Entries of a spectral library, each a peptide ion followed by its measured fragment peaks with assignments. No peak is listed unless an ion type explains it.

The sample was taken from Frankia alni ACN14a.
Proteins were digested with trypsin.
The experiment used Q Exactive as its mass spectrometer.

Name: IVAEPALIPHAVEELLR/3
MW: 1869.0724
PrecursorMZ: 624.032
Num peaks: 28
141.102 4 int(PA-CO)
169.097 19 int(PA)
171.113 5 int(VA)
173.092 4 int(AE-CO)
175.119 6 y1
185.165 53 a2
201.087 6 int(AE)
213.160 31 b2
235.119 6 int(PH)
282.181 41 int(PAL)
284.196 11 b3
298.139 2 int(AEP)
300.155 6 int(VAE)
369.175 5 int(AEPA)
395.265 8 int(PALI)
483.772 8 y8 2+
530.330 2 y4
532.298 20 y9 2+
588.840 3 y10 2+
729.428 9 y13 2+
758.441 5 y6
829.476 11 y7
966.536 5 y8
1046.572 2 y9-NH3
1063.590 100 y9
1176.672 9 y10
1289.765 3 y11
1457.834 3 y13
Reliability: high